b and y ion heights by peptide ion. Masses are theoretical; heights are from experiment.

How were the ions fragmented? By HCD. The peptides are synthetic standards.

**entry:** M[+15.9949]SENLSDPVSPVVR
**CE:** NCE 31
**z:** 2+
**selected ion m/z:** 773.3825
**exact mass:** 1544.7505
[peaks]
175.119|9 y(1),
235.075|18 b(2),
274.187|1 y(2),
364.117|8 b(3),
470.309|16 y(4),
478.160|10 b(4),
557.341|15 y(5),
591.244|14 b(5),
656.409|1 y(6),
753.462|100 y(7),
793.303|3 b(7),
868.489|18 y(8),
955.521|47 y(9),
1068.605|10 y(10),
1182.648|15 y(11),
1311.690|5 y(12),
1398.722|1 y(13)

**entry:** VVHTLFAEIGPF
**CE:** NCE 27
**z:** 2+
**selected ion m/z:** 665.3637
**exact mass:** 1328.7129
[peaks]
166.086|4 y(1),
263.139|100 y(2),
320.160|53 y(3),
336.203|3 b(3),
433.245|7 y(4),
437.251|6 b(4),
449.245|2 b(8) 2+,
534.298|3 b(10) 2+,
550.335|10 b(5),
562.287|2 y(5),
697.403|11 b(6),
768.440|13 b(7),
897.483|36 b(8),
1010.567|25 b(9),
1067.588|35 b(10)

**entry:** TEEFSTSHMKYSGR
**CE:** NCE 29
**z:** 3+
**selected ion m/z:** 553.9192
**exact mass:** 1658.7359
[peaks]
175.119|2 y(1),
231.098|42 b(2),
319.172|4 y(3),
360.140|10 b(3),
371.189|2 y(6) 2+,
439.719|8 y(7) 2+,
482.236|12 y(4),
483.235|11 y(8) 2+,
533.759|13 y(9) 2+,
577.275|45 y(10) 2+,
610.331|12 y(5),
650.809|59 y(11) 2+,
715.330|100 y(12) 2+,
741.371|12 y(6),
779.851|13 y(13) 2+,
878.430|7 y(7),
965.462|4 y(8),
1066.510|3 y(9),
1153.542|4 y(10)

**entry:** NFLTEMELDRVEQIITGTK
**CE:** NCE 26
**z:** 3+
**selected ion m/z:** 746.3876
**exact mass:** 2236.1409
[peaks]
248.160|1 y(2),
262.119|32 b(2),
305.182|2 y(3),
375.203|20 b(3),
406.230|2 y(4),
476.250|3 b(4),
519.314|2 y(5),
572.838|1 y(10) 2+,
630.351|3 y(11) 2+,
686.893|6 y(12) 2+,
751.415|6 y(13) 2+,
760.456|2 y(7),
816.935|16 y(14) 2+,
881.456|26 y(15) 2+,
889.499|3 y(8),
931.980|92 y(16) 2+,
988.522|100 y(17) 2+,
1062.056|2 y(18) 2+,
1144.668|1 y(10)

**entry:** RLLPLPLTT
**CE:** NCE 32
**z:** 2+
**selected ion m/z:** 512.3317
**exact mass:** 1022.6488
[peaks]
120.066|8 y(1),
221.113|17 y(2),
240.668|3 b(4) 2+,
297.210|2 b(5) 2+,
345.737|7 b(6) 2+,
383.277|11 b(3),
431.250|6 y(4),
452.803|2 b(8) 2+,
480.329|2 b(4),
593.413|100 b(5),
690.466|1 b(6),
803.550|36 b(7),
904.598|4 b(8)

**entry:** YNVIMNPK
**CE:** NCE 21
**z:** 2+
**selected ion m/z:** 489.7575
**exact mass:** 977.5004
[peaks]
244.166|10 y(2),
278.114|100 b(2),
351.204|3 y(6) 2+,
358.208|10 y(3),
377.182|37 b(3),
408.226|2 y(7) 2+,
489.249|80 y(4),
490.266|61 b(4),
602.333|82 y(5),
621.307|2 b(5),
701.401|85 y(6),
815.444|21 y(7)

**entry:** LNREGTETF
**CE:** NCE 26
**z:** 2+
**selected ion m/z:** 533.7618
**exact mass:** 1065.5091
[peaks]
166.086|81 y(1),
228.134|6 b(2),
267.134|90 y(2),
336.177|1 b(6) 2+,
384.235|11 b(3),
396.177|4 y(3),
400.698|15 b(7) 2+,
420.198|4 y(7) 2+,
451.222|55 b(8) 2+,
513.278|8 b(4),
554.246|1 y(5),
570.299|7 b(5),
671.347|20 b(6),
683.288|2 y(6),
800.390|100 b(7),
839.389|11 y(7),
901.437|63 b(8),
953.432|10 y(8)